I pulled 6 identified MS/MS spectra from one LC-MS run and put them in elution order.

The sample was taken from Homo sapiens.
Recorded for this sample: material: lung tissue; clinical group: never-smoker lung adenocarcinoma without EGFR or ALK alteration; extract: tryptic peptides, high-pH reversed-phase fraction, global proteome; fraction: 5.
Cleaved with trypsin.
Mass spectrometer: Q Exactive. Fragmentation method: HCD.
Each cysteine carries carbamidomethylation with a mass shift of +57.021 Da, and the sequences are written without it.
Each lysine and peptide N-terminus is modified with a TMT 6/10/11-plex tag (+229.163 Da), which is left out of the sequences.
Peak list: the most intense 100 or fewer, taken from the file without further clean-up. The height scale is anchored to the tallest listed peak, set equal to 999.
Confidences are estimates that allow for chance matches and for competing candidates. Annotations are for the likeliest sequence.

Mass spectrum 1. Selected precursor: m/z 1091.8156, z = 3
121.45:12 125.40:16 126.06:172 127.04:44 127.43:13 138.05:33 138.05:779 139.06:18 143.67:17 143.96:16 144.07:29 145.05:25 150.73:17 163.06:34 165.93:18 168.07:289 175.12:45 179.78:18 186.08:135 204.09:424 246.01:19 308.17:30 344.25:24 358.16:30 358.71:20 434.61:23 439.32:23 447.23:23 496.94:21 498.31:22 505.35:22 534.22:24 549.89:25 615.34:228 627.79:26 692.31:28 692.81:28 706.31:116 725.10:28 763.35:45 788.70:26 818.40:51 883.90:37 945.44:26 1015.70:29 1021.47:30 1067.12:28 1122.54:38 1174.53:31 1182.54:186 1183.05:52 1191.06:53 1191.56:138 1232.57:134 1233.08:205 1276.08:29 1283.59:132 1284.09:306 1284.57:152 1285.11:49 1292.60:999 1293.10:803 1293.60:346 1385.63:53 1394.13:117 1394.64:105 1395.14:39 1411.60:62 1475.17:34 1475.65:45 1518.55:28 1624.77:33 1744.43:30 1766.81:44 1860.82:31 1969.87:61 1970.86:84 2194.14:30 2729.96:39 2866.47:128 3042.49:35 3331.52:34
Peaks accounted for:
138.05 → ox HexNAc fragment
139.06 → ox HexNAc fragment isotope
144.07 → ox HexNAc fragment
168.07 → ox HexNAc-2H2O
175.12 → y1+
186.08 → ox HexNAc-H2O
204.09 → ox HexNAc
308.17 → b3++
447.23 → y4+
615.34 → b3+
706.31 → b10++
883.90 → b13++
1122.54 → b8+
1191.06 → Y0++
1191.56 → Y0++ isotope
1292.60 → Y1++
1293.10 → Y1++ isotope
1293.60 → Y1++ 2nd isotope
1394.13 → Y2++
1394.64 → Y2++ isotope
1395.14 → Y2++ 2nd isotope
1411.60 → b10+
1475.17 → Y3++
1766.81 → b13+
Proposed peptide: RNDAGSYECEIQNPASAN[Glycan:HexNAc2Hex3]R - fairly high
Monoisotopic mass: 3272.4201 Da

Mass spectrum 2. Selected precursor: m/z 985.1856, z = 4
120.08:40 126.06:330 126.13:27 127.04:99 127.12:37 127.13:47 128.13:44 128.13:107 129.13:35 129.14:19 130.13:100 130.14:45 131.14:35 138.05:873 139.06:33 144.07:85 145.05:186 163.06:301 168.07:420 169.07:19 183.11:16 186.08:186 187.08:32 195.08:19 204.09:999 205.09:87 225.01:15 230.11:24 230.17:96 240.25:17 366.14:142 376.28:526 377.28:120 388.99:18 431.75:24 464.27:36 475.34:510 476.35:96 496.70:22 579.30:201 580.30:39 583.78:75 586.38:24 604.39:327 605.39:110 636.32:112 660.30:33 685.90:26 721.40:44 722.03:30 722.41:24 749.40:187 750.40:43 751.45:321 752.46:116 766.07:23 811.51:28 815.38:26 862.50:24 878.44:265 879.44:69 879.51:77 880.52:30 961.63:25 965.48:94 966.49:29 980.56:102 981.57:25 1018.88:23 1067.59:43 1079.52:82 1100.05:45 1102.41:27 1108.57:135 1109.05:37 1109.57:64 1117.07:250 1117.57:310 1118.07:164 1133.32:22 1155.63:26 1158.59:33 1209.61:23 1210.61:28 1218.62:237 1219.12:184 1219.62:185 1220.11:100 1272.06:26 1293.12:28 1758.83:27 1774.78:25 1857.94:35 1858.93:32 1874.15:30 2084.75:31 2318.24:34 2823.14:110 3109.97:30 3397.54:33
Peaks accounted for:
120.08 → immonium F
126.13 → tag reporter
127.12 → tag reporter
127.13 → tag reporter
128.13 → tag reporter
128.13 → tag reporter
129.13 → tag reporter
129.14 → tag reporter
130.13 → tag reporter
130.14 → tag reporter
131.14 → tag reporter
138.05 → ox HexNAc fragment
139.06 → ox HexNAc fragment isotope
144.07 → ox HexNAc fragment
168.07 → ox HexNAc-2H2O
169.07 → ox HexNAc-2H2O isotope
186.08 → ox HexNAc-H2O
187.08 → ox HexNAc-H2O isotope
204.09 → ox HexNAc
205.09 → ox HexNAc isotope
230.11 → internal TQ
230.17 → intact tag
366.14 → ox HexHexNAc
376.28 → y1+
377.28 → y1+ isotope
464.27 → b2+
475.34 → y2+
476.35 → y2+ isotope
579.30 → b3+
580.30 → b3+ isotope
586.38 → y3-H2O+
604.39 → y3+
605.39 → y3+ isotope
636.32 → b4+
749.40 → b5+
750.40 → b5+ isotope
751.45 → y4+
752.46 → y4+ isotope
862.50 → y5-NH3+
878.44 → b6+
879.44 → b6+ isotope
879.51 → y5+
880.52 → y5+ isotope
965.48 → b7+
966.49 → b7+ isotope
980.56 → y6+
981.57 → y6+ isotope
1067.59 → y7+
1079.52 → b8+
1117.07 → Y0++
1117.57 → Y0++ isotope
1118.07 → Y0++ 2nd isotope
1218.62 → Y1++
1219.12 → Y1++ isotope
1219.62 → Y1++ 2nd isotope
1220.11 → Y1++ 3rd isotope
Proposed peptide: FSDGLESN[Glycan:HexNAc2Hex8]SSTQFEVK at M+2 - fairly high
Monoisotopic mass: 3934.7129 Da

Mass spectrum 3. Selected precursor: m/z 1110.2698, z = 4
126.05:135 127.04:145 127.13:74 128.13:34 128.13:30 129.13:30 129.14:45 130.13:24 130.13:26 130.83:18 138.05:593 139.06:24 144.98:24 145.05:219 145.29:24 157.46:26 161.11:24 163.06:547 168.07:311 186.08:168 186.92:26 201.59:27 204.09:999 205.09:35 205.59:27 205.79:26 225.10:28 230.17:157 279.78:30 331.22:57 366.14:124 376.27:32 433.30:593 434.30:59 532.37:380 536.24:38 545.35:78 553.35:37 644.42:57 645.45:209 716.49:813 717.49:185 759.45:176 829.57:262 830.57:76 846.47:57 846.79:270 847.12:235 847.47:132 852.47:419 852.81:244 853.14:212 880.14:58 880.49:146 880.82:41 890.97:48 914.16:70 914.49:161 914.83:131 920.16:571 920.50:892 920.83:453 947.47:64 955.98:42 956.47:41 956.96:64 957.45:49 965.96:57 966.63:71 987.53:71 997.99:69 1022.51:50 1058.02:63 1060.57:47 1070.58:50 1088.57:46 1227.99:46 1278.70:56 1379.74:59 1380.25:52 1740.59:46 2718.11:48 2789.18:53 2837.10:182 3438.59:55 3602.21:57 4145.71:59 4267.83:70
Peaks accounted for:
127.13 → tag reporter
128.13 → tag reporter
128.13 → tag reporter
129.13 → tag reporter
129.14 → tag reporter
130.13 → tag reporter
130.13 → tag reporter
138.05 → ox HexNAc fragment
139.06 → ox HexNAc fragment isotope
168.07 → ox HexNAc-2H2O
186.08 → ox HexNAc-H2O
204.09 → ox HexNAc
205.09 → ox HexNAc isotope
225.10 → internal SH
230.17 → intact tag
331.22 → b1+
366.14 → ox HexHexNAc
376.27 → y1+
433.30 → y2+
434.30 → y2+ isotope
532.37 → y3+
545.35 → b3+
644.42 → b4+
645.45 → y4+
716.49 → y5+
717.49 → y5+ isotope
759.45 → b5+
829.57 → y6+
830.57 → y6+ isotope
852.47 → Y0+++
852.81 → Y0+++ isotope
853.14 → Y0+++ 2nd isotope
920.16 → Y1+++
920.50 → Y1+++ isotope
920.83 → Y1+++ 2nd isotope
947.47 → b15-NH3++
955.98 → b15++
966.63 → y7+
987.53 → b7+
1070.58 → b8-H2O+
1088.57 → b8+
1379.74 → Y1++
1380.25 → Y1++ isotope
Proposed peptide: TTLVDNNTWNNSHIALVGK carrying about 1882 Da of N-glycan of unsettled composition, taking the precursor as the M+1 isotope peak - fairly high

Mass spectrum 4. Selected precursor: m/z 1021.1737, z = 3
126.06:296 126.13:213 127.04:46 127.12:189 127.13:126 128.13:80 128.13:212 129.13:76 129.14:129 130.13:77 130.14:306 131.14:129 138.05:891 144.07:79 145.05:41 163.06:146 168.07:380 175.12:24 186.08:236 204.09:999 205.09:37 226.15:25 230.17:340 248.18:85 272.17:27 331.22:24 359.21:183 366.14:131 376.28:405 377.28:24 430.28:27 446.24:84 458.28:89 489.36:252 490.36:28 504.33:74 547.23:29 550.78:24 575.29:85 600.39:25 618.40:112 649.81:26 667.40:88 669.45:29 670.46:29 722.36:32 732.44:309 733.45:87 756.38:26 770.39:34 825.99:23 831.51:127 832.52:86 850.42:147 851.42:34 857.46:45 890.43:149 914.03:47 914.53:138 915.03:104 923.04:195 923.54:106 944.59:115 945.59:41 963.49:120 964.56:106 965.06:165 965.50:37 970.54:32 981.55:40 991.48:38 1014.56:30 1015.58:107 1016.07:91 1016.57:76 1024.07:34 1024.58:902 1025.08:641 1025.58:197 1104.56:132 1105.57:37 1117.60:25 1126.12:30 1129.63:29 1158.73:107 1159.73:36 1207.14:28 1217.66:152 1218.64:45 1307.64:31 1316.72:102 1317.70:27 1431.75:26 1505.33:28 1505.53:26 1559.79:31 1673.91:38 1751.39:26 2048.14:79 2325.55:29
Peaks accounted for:
126.13 → tag reporter
127.12 → tag reporter
127.13 → tag reporter
128.13 → tag reporter
128.13 → tag reporter
129.13 → tag reporter
129.14 → tag reporter
130.13 → tag reporter
130.14 → tag reporter
131.14 → tag reporter
138.05 → ox HexNAc fragment
144.07 → ox HexNAc fragment
168.07 → ox HexNAc-2H2O
186.08 → ox HexNAc-H2O
204.09 → ox HexNAc
205.09 → ox HexNAc isotope
230.17 → intact tag
331.22 → a1+
359.21 → b1+
366.14 → ox HexHexNAc
376.28 → y1+
377.28 → y1+ isotope
430.28 → a2+
458.28 → b2+
489.36 → y2+
490.36 → y2+ isotope
600.39 → y3-H2O+
618.40 → y3+
732.44 → y4+
733.45 → y4+ isotope
770.39 → b5-H2O+
831.51 → y5+
832.52 → y5+ isotope
923.04 → Y0++
944.59 → y6+
945.59 → y6+ isotope
1014.56 → b7+
1024.58 → Y1++
1025.08 → Y1++ isotope
1025.58 → Y1++ 2nd isotope
1126.12 → Y2++
1158.73 → y8+
1159.73 → y8+ isotope
1207.14 → Y3++
2048.14 → Y1+
Proposed peptide: EVN[Glycan:HexNAc2Hex5]DTLLVNELK - fairly high
Monoisotopic mass: 3060.4889 Da

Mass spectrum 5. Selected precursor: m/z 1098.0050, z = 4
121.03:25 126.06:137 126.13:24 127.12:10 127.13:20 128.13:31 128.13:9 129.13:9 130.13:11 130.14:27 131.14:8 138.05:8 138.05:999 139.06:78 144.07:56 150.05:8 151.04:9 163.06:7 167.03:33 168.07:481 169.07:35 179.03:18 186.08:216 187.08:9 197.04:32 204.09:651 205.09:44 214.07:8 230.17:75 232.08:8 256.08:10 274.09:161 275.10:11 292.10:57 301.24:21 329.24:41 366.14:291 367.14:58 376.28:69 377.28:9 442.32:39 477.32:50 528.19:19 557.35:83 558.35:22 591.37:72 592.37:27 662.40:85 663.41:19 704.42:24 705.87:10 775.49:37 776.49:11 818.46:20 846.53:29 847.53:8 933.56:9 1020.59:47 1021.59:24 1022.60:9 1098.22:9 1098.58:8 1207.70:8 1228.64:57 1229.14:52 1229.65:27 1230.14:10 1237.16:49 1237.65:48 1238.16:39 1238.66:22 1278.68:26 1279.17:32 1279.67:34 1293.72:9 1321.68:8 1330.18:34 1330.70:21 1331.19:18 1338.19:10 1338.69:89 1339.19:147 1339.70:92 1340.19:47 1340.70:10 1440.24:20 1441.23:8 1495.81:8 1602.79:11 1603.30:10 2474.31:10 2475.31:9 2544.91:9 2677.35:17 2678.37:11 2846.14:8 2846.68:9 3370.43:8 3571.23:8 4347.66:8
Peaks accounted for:
126.13 → tag reporter
127.12 → tag reporter
127.13 → tag reporter
128.13 → tag reporter
128.13 → tag reporter
129.13 → tag reporter
130.13 → tag reporter
130.14 → tag reporter
131.14 → tag reporter
138.05 → ox HexNAc fragment
139.06 → ox HexNAc fragment isotope
144.07 → ox HexNAc fragment
168.07 → ox HexNAc-2H2O
169.07 → ox HexNAc-2H2O isotope
186.08 → ox HexNAc-H2O
187.08 → ox HexNAc-H2O isotope
204.09 → ox HexNAc
205.09 → ox HexNAc isotope
230.17 → intact tag
274.09 → ox NeuAc-H2O
275.10 → ox NeuAc-H2O isotope
292.10 → ox NeuAc
301.24 → a1+
329.24 → b1+
366.14 → ox HexHexNAc
367.14 → ox HexHexNAc isotope
376.28 → y1+
377.28 → y1+ isotope
442.32 → b2+
477.32 → y2+
528.19 → ox Hex2HexNAc
557.35 → b3+
558.35 → b3+ isotope
591.37 → y3+
592.37 → y3+ isotope
662.40 → y4+
663.41 → y4+ isotope
704.42 → b4+
775.49 → y5+
776.49 → y5+ isotope
818.46 → b5+
846.53 → y6+
847.53 → y6+ isotope
1020.59 → y8+
1021.59 → y8+ isotope
1022.60 → y8+ 2nd isotope
1237.16 → Y0++
1237.65 → Y0++ isotope
1238.16 → Y0++ 2nd isotope
1238.66 → Y0++ 3rd isotope
1338.69 → Y1++
1339.19 → Y1++ isotope
1339.70 → Y1++ 2nd isotope
1340.19 → Y1++ 3rd isotope
1440.24 → Y2++
Proposed peptide: VIDFN[Glycan:HexNAc4Hex5NeuAc1]CTTSSVSSALANTK at M+2 - fairly high
Monoisotopic mass: 4385.9706 Da

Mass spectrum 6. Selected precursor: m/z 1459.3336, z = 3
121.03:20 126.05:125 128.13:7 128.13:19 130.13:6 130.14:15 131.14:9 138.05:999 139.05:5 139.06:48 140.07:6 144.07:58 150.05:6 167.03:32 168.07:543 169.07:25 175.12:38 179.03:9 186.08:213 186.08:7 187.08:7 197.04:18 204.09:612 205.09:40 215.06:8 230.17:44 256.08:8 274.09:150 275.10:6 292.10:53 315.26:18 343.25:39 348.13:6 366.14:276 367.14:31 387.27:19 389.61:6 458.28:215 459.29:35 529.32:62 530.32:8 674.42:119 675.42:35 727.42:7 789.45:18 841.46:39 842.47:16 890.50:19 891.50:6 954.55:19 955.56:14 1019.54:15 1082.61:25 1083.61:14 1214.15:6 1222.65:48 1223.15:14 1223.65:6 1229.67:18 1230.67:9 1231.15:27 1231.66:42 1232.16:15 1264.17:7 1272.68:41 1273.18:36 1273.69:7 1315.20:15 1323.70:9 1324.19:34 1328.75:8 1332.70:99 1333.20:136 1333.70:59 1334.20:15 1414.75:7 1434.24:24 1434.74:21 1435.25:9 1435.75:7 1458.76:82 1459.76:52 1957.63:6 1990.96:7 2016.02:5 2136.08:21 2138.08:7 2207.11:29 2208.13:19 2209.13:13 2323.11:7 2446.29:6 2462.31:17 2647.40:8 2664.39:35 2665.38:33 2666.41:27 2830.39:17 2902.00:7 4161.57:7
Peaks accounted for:
128.13 → tag reporter
128.13 → tag reporter
130.13 → tag reporter
130.14 → tag reporter
131.14 → tag reporter
138.05 → ox HexNAc fragment
139.06 → ox HexNAc fragment isotope
144.07 → ox HexNAc fragment
168.07 → ox HexNAc-2H2O
169.07 → ox HexNAc-2H2O isotope
175.12 → y1+
186.08 → ox HexNAc-H2O
187.08 → ox HexNAc-H2O isotope
204.09 → ox HexNAc
205.09 → ox HexNAc isotope
230.17 → intact tag
274.09 → ox NeuAc-H2O
275.10 → ox NeuAc-H2O isotope
292.10 → ox NeuAc
315.26 → a1+
343.25 → b1+
366.14 → ox HexHexNAc
367.14 → ox HexHexNAc isotope
387.27 → y3+
458.28 → b2+
459.29 → b2+ isotope
529.32 → b3+
530.32 → b3+ isotope
674.42 → y6+
675.42 → y6+ isotope
789.45 → y7+
841.46 → b6+
842.47 → b6+ isotope
890.50 → y8+
891.50 → y8+ isotope
954.55 → b7+
955.56 → b7+ isotope
1019.54 → y9+
1082.61 → b8+
1083.61 → b8+ isotope
1229.67 → b9+
1230.67 → b9+ isotope
1231.15 → Y0++
1231.66 → Y0++ isotope
1232.16 → Y0++ 2nd isotope
1332.70 → Y1++
1333.20 → Y1++ isotope
1333.70 → Y1++ 2nd isotope
1334.20 → Y1++ 3rd isotope
1434.24 → Y2++
1434.74 → Y2++ isotope
1435.25 → Y2++ 2nd isotope
1435.75 → Y2++ 3rd isotope
2664.39 → Y1+
2665.38 → Y1+ isotope
2666.41 → Y1+ 2nd isotope
Proposed peptide: LDAPTNLQFVN[Glycan:HexNAc4Hex5NeuAc1]ETDSTVLVR at M+1 - fairly high
Monoisotopic mass: 4373.9833 Da